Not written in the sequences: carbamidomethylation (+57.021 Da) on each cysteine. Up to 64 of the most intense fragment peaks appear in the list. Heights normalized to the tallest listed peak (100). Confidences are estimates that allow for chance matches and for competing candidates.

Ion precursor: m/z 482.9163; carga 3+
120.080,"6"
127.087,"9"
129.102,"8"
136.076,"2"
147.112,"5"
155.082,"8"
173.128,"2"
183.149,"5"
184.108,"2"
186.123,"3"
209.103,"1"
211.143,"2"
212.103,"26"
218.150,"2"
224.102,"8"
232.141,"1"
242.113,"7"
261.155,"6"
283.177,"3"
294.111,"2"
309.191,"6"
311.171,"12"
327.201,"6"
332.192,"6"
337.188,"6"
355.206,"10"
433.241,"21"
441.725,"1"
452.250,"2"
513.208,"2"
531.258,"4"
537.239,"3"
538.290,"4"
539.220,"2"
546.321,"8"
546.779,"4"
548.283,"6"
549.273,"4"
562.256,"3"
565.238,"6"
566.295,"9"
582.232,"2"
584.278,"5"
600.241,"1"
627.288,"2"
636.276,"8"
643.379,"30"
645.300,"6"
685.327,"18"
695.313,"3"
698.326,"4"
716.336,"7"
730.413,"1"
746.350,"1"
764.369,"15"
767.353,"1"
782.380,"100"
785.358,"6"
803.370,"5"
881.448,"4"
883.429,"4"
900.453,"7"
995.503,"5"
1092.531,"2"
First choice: GPSLPNVPTNDHAK
Posterior probability: 99%
Also possible: none close
PTMs: none
Calculated monoisotopic mass: 1445.7263 Da
Mass error: +0.5 ppm
Residues the ladder does not order: G1-P2, N10-D11
Annotated peaks:
120.080,"6" ?
127.087,"9" a2
129.102,"8" y1-H2O
136.076,"2" ?
147.112,"5" y1
155.082,"8" b2
173.128,"2" ?
183.149,"5" int(LP-CO)
184.108,"2" int(PN-CO)
186.123,"3" ?
209.103,"1" int(HA)
211.143,"2" int(LP)
212.103,"26" int(PN)
218.150,"2" y2
224.102,"8" b3-H2O
232.141,"1" ?
242.113,"7" b3
261.155,"6" ?
283.177,"3" ?
294.111,"2" ?
309.191,"6" ?
311.171,"12" int(PNV)
327.201,"6" ?
332.192,"6" ?
337.188,"6" b4-H2O
355.206,"10" y3
433.241,"21" ?
441.725,"1" ?
452.250,"2" b5
513.208,"2" ?
531.258,"4" ?
537.239,"3" ?
538.290,"4" ?
539.220,"2" ?
546.321,"8" ?
546.779,"4" y10^2+
548.283,"6" b6-H2O
549.273,"4" b6-NH3
562.256,"3" ?
565.238,"6" int(PTNDH)
566.295,"9" b6
582.232,"2" ?
584.278,"5" y5
600.241,"1" ?
627.288,"2" ?
636.276,"8" int(PTNDHA)
643.379,"30" ?
645.300,"6" ?
685.327,"18" y6
695.313,"3" ?
698.326,"4" ?
716.336,"7" ?
730.413,"1" ?
746.350,"1" ?
764.369,"15" y7-H2O
767.353,"1" ?
782.380,"100" y7
785.358,"6" ?
803.370,"5" ?
881.448,"4" y8
883.429,"4" ?
900.453,"7" ?
995.503,"5" y9
1092.531,"2" b11

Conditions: Species in the dataset: Spodoptera frugiperda and Trichoplusia ni. Recorded for this sample: strain: High Five; material: cells; extract: tryptic peptides, high pH reversed-phase prefractionated; method: MaxQuant Andromeda peak list, HCD FTMS. Proteins were proteolysed with trypsin. Peaks come from MaxQuant's processed lists, in which most multiply charged fragments are given as 1+.